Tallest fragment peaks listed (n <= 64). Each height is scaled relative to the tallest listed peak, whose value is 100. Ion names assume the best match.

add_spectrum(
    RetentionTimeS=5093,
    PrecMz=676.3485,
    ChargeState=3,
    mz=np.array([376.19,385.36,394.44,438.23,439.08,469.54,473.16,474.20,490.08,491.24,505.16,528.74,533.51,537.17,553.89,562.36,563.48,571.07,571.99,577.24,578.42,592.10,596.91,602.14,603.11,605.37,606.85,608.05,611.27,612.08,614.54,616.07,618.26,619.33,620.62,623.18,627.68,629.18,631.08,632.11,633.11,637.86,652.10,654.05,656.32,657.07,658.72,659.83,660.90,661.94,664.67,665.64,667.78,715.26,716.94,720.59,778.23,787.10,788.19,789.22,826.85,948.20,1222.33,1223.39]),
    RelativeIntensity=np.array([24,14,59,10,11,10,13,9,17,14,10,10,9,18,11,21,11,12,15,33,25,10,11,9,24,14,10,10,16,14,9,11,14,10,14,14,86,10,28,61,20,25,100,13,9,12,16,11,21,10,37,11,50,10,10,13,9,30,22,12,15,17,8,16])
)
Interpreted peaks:
| m/z | ion |
|---|---|
| 376.19 | y1 |
| 394.44 | y5++ or b5++ |
| 473.16 | y2-NH3 or b2-H2O |
| 490.08 | y2 |
| 577.24 | y3 or b8++ |
| 627.68 | y10-H3PO4++ |
| 657.07 | b4-H2O |
| 667.78 | y10-H2O++ |
| 720.59 | y11++ or b12-H3PO4++ |
| 787.10 | y5 |
Interpretation: [+229.1629]-TC[+57.0215]PSLS[+79.9663]PTSPLSNK[+229.1629]
Posterior probability: 0.45
Other possibilities: [+229.1629]-TC[+57.0215]PSLSPTS[+79.9663]PLSNK[+229.1629] (prob. 0.40); [+229.1629]-TC[+57.0215]PS[+79.9663]LSPTSPLSNK[+229.1629] (prob. 0.05)
The fragments leave the site open.
Measured neutral mass: 2026.024 Da

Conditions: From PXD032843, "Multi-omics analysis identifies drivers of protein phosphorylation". Organism of origin: Mus musculus. Recorded for this sample: strain: Collaborative Cross strains (mixed in multiplex); material: liver; treatment: fasted 6 hours; extract: Fe-NTA phosphopeptide enrichment; multiplexed samples: male and female mice of 58 Collaborative Cross strains plus pooled reference. Digest: trypsin. Method used for fragmentation: CID. Fragment m/z values are accurate only to about 0.5.